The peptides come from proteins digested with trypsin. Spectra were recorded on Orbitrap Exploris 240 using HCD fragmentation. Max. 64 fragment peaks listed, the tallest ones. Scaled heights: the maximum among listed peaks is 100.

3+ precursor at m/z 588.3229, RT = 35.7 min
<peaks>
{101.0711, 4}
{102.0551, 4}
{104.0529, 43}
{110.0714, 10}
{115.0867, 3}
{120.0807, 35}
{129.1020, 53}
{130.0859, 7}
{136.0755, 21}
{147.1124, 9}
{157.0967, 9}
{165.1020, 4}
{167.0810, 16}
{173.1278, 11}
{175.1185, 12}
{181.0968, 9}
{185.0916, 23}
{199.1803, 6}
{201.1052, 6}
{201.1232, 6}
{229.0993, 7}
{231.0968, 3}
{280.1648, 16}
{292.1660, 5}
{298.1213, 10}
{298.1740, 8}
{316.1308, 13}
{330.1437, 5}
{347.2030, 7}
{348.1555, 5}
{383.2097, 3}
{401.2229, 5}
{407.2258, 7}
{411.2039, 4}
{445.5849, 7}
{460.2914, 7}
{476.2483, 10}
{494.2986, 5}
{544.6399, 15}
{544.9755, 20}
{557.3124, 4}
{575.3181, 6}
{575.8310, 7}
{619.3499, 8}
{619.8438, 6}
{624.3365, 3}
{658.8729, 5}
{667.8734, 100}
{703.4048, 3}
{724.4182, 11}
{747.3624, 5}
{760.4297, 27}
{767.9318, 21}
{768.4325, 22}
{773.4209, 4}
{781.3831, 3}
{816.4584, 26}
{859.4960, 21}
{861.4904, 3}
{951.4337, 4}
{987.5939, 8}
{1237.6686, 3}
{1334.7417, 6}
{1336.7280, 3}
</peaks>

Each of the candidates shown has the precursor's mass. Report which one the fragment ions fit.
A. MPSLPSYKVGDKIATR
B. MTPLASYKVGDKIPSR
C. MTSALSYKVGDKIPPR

A.

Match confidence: 99%
Annotated peaks: 104.0529 -> immonium M, 129.1020 -> internal VG-CO, 136.0755 -> immonium Y, 157.0967 -> internal VG, 165.1020 -> y3-H2O++, 167.0810 -> internal PS-H2O, 173.1278 -> internal SL-CO, 175.1185 -> y1, 185.0916 -> internal PS, 201.1052 -> a2, 201.1232 -> internal SL, 229.0993 -> b2, 280.1648 -> internal PSL-H2O, 292.1660 -> internal YK, 298.1213 -> b3-H2O, 298.1740 -> internal PSL, 316.1308 -> b3, 330.1437 -> internal PSY-H2O, 347.2030 -> y3, 348.1555 -> internal PSY, 411.2039 -> b4-H2O, 460.2914 -> y4, 476.2483 -> internal PSYK, 494.2986 -> y9++, 544.6399 -> y15+++, 544.9755 -> y15+++ iso1, 575.3181 -> internal PSYKV, 575.8310 -> y10++, 619.3499 -> y11++, 658.8729 -> y12-H2O++, 667.8734 -> y12++, 703.4048 -> y6, 724.4182 -> y13++, 760.4297 -> y7, 767.9318 -> y14++, 768.4325 -> y14++ iso1, 816.4584 -> y15++, 859.4960 -> y8, 987.5939 -> y9, 1334.7417 -> y12